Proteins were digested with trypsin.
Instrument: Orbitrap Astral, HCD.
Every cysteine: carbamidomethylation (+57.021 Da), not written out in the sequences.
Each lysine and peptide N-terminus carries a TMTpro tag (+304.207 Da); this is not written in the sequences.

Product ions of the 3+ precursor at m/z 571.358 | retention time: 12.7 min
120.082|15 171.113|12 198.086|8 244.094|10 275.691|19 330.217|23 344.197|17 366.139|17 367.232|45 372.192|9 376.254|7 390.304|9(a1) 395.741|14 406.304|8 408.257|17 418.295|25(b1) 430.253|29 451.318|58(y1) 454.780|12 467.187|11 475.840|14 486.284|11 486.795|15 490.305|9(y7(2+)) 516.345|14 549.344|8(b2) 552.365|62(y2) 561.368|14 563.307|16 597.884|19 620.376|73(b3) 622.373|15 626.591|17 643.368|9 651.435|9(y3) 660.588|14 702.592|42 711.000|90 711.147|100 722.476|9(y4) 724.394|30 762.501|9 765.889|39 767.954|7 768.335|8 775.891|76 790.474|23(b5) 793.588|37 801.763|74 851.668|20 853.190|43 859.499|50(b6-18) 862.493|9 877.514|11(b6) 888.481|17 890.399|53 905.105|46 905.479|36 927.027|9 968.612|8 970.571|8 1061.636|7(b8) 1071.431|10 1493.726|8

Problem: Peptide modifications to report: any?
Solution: No modifications to list.

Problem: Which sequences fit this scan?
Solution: {"LMALGSLAVTK": 0.99}

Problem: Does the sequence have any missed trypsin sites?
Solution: Missed sites: 0.

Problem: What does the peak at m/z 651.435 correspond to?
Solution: m/z: 651.435 | Ion: y3 | Description: the last 3 residues (VTK), charge 1+